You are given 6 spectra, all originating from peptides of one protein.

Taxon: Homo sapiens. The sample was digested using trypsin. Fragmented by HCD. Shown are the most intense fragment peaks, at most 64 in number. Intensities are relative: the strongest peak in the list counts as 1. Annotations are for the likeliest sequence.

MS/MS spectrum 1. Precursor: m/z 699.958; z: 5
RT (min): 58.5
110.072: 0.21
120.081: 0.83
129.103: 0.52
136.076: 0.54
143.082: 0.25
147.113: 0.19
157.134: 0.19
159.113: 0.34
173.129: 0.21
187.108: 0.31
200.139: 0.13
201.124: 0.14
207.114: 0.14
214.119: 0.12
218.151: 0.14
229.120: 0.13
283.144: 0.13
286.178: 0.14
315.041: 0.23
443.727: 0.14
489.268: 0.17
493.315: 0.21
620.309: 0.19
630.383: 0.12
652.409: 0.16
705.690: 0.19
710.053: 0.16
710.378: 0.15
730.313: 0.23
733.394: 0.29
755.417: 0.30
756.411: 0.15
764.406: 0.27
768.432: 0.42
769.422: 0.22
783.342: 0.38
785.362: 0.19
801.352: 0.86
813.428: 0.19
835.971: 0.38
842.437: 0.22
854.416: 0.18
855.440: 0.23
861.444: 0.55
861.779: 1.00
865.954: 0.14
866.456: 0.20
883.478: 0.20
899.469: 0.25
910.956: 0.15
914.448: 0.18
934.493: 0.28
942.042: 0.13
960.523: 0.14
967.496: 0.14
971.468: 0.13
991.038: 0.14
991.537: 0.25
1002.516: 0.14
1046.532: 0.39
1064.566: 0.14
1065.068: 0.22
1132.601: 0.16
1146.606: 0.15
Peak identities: y21 3+ iso1 at 861.779 | b7 at 801.352 | immonium F at 120.081 | y21 3+ at 861.444 | immonium Y at 136.076 | y1-H2O at 129.103 | y8 at 1046.532 | b7-H2O at 783.342 | y6 at 755.417 | y15 2+ at 934.493 | y18 3+ at 764.406 | y16 2+ iso1 at 991.537 | b6 at 730.313 | y17 2+ iso1 at 1065.068 | y20 3+ at 842.437 | y4 at 493.315 | immonium H at 110.072 | y7-NH3 at 866.456 | y7 at 883.478 | y19 3+ at 813.428 | y1 at 147.113 | b8 at 914.448 | y17 3+ at 710.053 | y17 2+ at 1064.566 | y2-NH3 at 201.124 | y16 2+ at 991.038 | y2 at 218.151 | y14 2+ at 865.954 | int(TAL) at 286.178 | b9 at 971.468 | y2-H2O at 200.139
Peptide candidates:
* SQEHFTALGSFYFLHESLKNIYQFDFKAK (firm, 99%)

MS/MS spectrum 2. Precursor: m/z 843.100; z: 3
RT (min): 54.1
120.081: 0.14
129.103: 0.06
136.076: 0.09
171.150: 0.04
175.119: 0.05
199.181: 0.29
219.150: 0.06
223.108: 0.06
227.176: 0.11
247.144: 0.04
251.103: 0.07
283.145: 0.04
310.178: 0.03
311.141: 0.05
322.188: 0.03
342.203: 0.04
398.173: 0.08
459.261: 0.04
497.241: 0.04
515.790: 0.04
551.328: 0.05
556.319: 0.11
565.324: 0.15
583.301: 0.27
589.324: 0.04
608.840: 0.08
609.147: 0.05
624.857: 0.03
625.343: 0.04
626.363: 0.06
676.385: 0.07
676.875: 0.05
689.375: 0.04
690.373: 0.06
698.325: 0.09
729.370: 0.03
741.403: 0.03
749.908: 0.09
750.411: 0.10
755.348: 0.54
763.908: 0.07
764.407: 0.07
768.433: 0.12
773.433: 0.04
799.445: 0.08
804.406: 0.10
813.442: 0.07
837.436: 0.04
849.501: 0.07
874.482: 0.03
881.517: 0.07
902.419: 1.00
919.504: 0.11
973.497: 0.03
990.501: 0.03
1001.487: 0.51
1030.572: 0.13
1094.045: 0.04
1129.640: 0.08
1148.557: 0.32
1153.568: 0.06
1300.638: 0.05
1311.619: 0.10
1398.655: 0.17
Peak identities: y7 at 902.419 | y6 at 755.348 | y8 at 1001.487 | y9 at 1148.557 | a2 at 199.181 | y4 at 583.301 | y11 at 1398.655 | b9 2+ at 565.324 | immonium F at 120.081 | b8 at 1030.572 | b9-H2O 2+ at 556.319 | b2 at 227.176 | y13-H2O 2+ at 804.406 | y10 at 1311.619 | y5 at 698.325 | immonium Y at 136.076 | b10 2+ at 608.840 | b9 at 1129.640 | int(SYF) at 398.173 | b12 2+ iso1 at 764.407 | b12 2+ at 763.908 | b13 2+ at 813.442 | int(SY) at 251.103 | b11 2+ at 690.373 | int(FV-CO) at 219.150 | int(SY-CO) at 223.108 | b5 at 626.363 | y1 at 175.119 | int(YF) at 311.141 | int(FV) at 247.144 | b8 2+ at 515.790 | int(YF-CO) at 283.145 | b6 at 773.433 | b3 at 342.203 | int(VSYF) at 497.241 | y2 at 322.188 | y17 3+ at 729.370
Peptide candidates:
* IIDQRFEKVSYFVFGDFNFR (firm, 99%)

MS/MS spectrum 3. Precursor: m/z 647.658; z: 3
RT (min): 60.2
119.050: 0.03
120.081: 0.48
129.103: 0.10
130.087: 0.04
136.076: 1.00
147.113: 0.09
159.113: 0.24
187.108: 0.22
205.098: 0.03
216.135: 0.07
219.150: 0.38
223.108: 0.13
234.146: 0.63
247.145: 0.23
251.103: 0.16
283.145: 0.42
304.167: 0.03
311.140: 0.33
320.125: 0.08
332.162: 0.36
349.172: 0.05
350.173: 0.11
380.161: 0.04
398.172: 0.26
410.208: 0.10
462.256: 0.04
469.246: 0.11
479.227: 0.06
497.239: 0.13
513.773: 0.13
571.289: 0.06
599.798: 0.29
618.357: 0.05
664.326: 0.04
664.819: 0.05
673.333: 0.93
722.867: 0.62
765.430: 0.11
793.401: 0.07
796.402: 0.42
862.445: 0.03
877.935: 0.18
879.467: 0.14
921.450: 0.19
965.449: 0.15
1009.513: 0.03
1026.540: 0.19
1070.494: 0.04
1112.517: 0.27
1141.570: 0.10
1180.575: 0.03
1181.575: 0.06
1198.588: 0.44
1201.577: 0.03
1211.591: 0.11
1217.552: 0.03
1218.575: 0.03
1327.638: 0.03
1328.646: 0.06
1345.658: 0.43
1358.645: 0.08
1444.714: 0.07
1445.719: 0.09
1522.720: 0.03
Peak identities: immonium Y at 136.076 | y11 2+ at 673.333 | y2 at 234.146 | y12 2+ at 722.867 | immonium F at 120.081 | y10 at 1198.588 | y11 at 1345.658 | int(YF-CO) at 283.145 | y13 2+ at 796.402 | int(FV-CO) at 219.150 | b3-H2O at 332.162 | int(YF) at 311.140 | y10 2+ at 599.798 | int(SYF) at 398.172 | a2 at 159.113 | int(FV) at 247.145 | b2 at 187.108 | y8 at 1026.540 | y15 2+ at 921.450 | y14 2+ at 877.935 | int(SY) at 251.103 | y7 at 879.467 | b4 at 497.239 | int(SY-CO) at 223.108 | y8 2+ at 513.773 | b3 at 350.173 | a4 at 469.246 | y6 at 765.430 | y1-H2O at 129.103 | y9 at 1141.570 | int(YFV) at 410.208 | y12 iso1 at 1445.719 | y1 at 147.113 | int(FGD) at 320.125 | y12 at 1444.714 | y2-H2O at 216.135 | b4-H2O at 479.227 | y9 2+ at 571.289 | y11-NH3 2+ at 664.819 | y5 at 618.357 | y3 at 349.172 | y1-NH3 at 130.087 | y11-H2O 2+ at 664.326 | y4 at 462.256 | int(SYF-H2O) at 380.161 | int(FG) at 205.098 | y7-NH3 at 862.445 | y11-H2O at 1327.638 | int(VFG) at 304.167 | y8-NH3 at 1009.513 | y10-H2O at 1180.575
Peptide candidates:
* VSYFVFGDFNFRLDSK (firm, 99%)

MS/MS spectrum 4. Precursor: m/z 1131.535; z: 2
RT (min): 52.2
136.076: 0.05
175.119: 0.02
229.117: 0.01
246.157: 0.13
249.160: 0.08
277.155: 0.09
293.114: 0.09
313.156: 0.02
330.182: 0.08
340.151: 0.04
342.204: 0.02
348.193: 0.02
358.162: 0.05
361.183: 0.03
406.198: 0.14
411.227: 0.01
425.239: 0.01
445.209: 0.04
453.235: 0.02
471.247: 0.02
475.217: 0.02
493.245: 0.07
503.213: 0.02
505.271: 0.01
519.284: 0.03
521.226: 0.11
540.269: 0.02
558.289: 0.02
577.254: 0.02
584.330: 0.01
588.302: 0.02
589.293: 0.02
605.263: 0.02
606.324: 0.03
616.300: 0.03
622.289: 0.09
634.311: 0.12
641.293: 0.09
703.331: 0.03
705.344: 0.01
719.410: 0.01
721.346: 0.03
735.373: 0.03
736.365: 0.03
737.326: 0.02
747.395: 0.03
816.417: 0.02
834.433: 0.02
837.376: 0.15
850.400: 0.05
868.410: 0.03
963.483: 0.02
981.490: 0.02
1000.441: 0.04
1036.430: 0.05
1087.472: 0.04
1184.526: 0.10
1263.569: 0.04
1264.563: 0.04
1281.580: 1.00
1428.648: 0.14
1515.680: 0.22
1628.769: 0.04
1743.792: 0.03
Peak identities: y11 at 1281.580 | y13 at 1515.680 | y7 at 837.376 | b3 at 406.198 | y12 at 1428.648 | y2 at 246.157 | b5 at 634.311 | int(YELD) at 521.226 | y10 at 1184.526 | b2 at 277.155 | y11 2+ at 641.293 | int(YE) at 293.114 | a2 at 249.160 | int(ISF-H2O) at 330.182 | int(ELD) at 358.162 | immonium Y at 136.076 | y11-NH3 at 1264.563 | y9 at 1087.472 | y14 at 1628.769 | y11-H2O at 1263.569 | int(ELD-H2O) at 340.151 | y8 at 1000.441 | int(PPSY) at 445.209 | b5-H2O at 616.300 | y15 at 1743.792 | b6 at 747.395 | b4 at 519.284 | y3 at 361.183 | int(ELDI) at 471.247 | int(LDI) at 342.204 | y5 at 577.254 | b8-H2O at 963.483 | b8 at 981.490 | y1 at 175.119 | b7 at 834.433 | b7-H2O at 816.417 | int(ISF) at 348.193 | int(LD) at 229.117
Peptide candidates:
* LYELDISFPPSYPYSEDAR (firm, 99%)

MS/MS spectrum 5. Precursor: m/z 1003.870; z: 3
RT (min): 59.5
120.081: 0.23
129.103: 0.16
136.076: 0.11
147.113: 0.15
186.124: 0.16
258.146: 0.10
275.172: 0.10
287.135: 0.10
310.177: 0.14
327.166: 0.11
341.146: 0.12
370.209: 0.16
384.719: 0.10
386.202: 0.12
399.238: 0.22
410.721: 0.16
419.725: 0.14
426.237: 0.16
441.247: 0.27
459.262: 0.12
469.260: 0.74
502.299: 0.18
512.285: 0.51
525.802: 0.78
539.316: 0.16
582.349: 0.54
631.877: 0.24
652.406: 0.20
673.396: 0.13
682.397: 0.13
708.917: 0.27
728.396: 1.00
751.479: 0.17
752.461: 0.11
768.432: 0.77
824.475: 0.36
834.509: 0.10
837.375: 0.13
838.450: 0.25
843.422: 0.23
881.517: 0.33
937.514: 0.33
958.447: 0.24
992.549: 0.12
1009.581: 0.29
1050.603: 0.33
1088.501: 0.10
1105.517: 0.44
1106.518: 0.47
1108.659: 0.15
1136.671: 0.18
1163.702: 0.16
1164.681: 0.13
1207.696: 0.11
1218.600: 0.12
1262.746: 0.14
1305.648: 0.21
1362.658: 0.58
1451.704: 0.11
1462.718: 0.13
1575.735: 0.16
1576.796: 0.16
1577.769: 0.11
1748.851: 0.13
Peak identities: y6 at 728.396 | b12 2+ at 525.802 | b11 2+ at 469.260 | y12 at 1362.658 | b13 2+ at 582.349 | b6 at 512.285 | y9 iso1 at 1106.518 | y9 at 1105.517 | b18 2+ at 824.475 | b12 at 1050.603 | b11 at 937.514 | b5 at 441.247 | b16-H2O 2+ at 708.917 | b10 at 838.450 | b14 2+ at 631.877 | y8 at 958.447 | immonium F at 120.081 | y7 at 843.422 | y11 at 1305.648 | y4 at 502.299 | int(PGTAVL) at 539.316 | y1-H2O at 129.103 | b4 at 370.209 | b10-H2O 2+ at 410.721 | int(GK) at 186.124 | int(PGTAV) at 426.237 | y1 at 147.113 | b10 2+ at 419.725 | b14 at 1262.746 | b15 2+ at 682.397 | b15-H2O 2+ at 673.396 | int(PEN) at 341.146 | int(VTAN) at 386.202 | y10 at 1218.600 | int(APGT) at 327.166 | y9-NH3 at 1088.501 | y2 at 275.172 | y2-NH3 at 258.146 | int(TAN) at 287.135
Peptide candidates:
* (ac)-AGKAAAPGTAVLLVTANVGSLFDDPENLQK (firm, 99%)

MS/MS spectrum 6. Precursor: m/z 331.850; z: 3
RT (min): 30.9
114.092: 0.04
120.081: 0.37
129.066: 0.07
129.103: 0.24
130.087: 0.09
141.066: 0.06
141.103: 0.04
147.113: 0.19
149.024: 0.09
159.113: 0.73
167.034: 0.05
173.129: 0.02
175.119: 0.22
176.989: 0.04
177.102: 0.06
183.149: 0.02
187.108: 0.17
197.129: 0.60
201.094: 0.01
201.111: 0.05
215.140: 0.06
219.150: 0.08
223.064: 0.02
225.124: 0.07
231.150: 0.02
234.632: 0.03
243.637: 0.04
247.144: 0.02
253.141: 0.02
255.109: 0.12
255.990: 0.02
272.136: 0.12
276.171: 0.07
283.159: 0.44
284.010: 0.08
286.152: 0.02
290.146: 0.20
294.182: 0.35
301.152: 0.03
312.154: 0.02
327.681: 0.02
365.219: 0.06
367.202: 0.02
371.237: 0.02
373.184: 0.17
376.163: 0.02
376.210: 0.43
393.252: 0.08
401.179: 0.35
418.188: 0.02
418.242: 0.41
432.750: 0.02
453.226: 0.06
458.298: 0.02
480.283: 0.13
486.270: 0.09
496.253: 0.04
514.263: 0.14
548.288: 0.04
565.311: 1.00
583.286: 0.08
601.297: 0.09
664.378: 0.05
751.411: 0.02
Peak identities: y4 at 565.311 | int(SV-CO) at 159.113 | y4 2+ at 283.159 | y6 2+ at 376.210 | y3 at 418.242 | immonium F at 120.081 | y1 at 175.119 | y2 at 290.146 | int(SV) at 187.108 | y2-H2O at 272.136 | int(VF-CO) at 219.150 | int(FK) at 276.171 | b2-H2O at 225.124 | a2 at 215.140 | y5 at 664.378 | y3-NH3 2+ at 201.111 | y4-NH3 at 548.288 | y7 2+ at 432.750 | int(VF) at 247.144 | y6 at 751.411 | b3-H2O at 312.154 | y6-H2O 2+ at 367.202
Peptide candidates:
* ELSVFKDR (firm, 99%)

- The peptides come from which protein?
  Inositol polyphosphate-5-phosphatase A (INPP5A, Q14642).

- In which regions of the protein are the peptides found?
  AGKAAAPGTAVLLVTANVGSLFDDPENLQK (2-31), SQEHFTALGSFYFLHESLKNIYQFDFKAK (97-125), IIDQRFEKVSYFVFGDFNFR (217-236), VSYFVFGDFNFRLDSK (225-240), ELSVFKDR (308-315), LYELDISFPPSYPYSEDAR (316-334).

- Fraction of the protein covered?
  covered=110; length=412 residues; coverage=27%